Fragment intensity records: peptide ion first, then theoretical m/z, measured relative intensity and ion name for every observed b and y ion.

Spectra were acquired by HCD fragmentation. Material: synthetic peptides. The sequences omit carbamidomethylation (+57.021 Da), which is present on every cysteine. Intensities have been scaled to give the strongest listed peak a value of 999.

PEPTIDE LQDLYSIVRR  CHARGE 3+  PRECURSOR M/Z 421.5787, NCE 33
175.119 = 619 = y(1)+
242.150 = 100 = b(2)+
315.706 = 80 = y(5)++
357.177 = 80 = b(3)+
397.238 = 360 = y(6)++
430.288 = 50 = y(3)+
453.780 = 849 = y(7)++
511.293 = 999 = y(8)++
543.373 = 30 = y(4)+
575.322 = 659 = y(9)++
630.405 = 180 = y(5)+
793.468 = 100 = y(6)+

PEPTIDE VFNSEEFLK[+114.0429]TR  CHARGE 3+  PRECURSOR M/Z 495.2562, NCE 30
175.119 = 100 = y(1)+
247.144 = 210 = b(2)+
259.656 = 30 = y(3)++
276.167 = 470 = y(2)+
316.198 = 100 = y(4)++
361.187 = 40 = b(3)+
389.732 = 50 = y(5)++
448.219 = 20 = b(4)+
454.253 = 20 = y(6)++
518.305 = 999 = y(3)+
518.775 = 30 = y(7)++
562.291 = 130 = y(8)++
577.262 = 40 = b(5)+
619.312 = 110 = y(9)++
631.389 = 759 = y(4)+
692.846 = 90 = y(10)++
706.304 = 100 = b(6)+
778.457 = 589 = y(5)+
853.373 = 20 = b(7)+
907.500 = 420 = y(6)+
1036.542 = 220 = y(7)+
1123.574 = 160 = y(8)+

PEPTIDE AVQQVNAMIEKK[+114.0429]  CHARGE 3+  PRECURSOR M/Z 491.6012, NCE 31
171.113 = 340 = b(2)+
299.171 = 120 = b(3)+
316.192 = 80 = y(4)++
381.713 = 90 = y(5)++
389.251 = 440 = y(2)+
427.230 = 130 = b(4)+
518.293 = 619 = y(3)+
523.787 = 50 = y(8)++
526.298 = 150 = b(5)+
631.377 = 999 = y(4)+
640.341 = 120 = b(6)+
711.378 = 410 = b(7)+
762.418 = 360 = y(5)+
833.455 = 240 = y(6)+
947.498 = 180 = y(7)+
1046.566 = 90 = y(8)+

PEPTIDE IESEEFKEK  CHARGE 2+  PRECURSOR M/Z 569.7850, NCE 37
147.113 = 110 = y(1)+
243.134 = 579 = b(2)+
330.166 = 50 = b(3)+
404.250 = 420 = y(3)+
405.206 = 140 = y(6)++
448.722 = 70 = y(7)++
513.243 = 30 = y(8)++
551.319 = 430 = y(4)+
680.361 = 270 = y(5)+
809.404 = 140 = y(6)+
896.436 = 999 = y(7)+
1025.479 = 440 = y(8)+

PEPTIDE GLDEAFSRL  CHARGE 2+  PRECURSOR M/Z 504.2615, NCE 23
132.102 = 70 = y(1)+
171.113 = 360 = b(2)+
286.140 = 280 = b(3)+
288.203 = 50 = y(2)+
375.235 = 240 = y(3)+
415.182 = 120 = b(4)+
419.209 = 100 = y(7)++
438.714 = 110 = b(8)++
475.751 = 20 = y(8)++
486.219 = 120 = b(5)+
522.303 = 709 = y(4)+
593.341 = 659 = y(5)+
633.288 = 40 = b(6)+
720.320 = 20 = b(7)+
722.383 = 350 = y(6)+
837.410 = 999 = y(7)+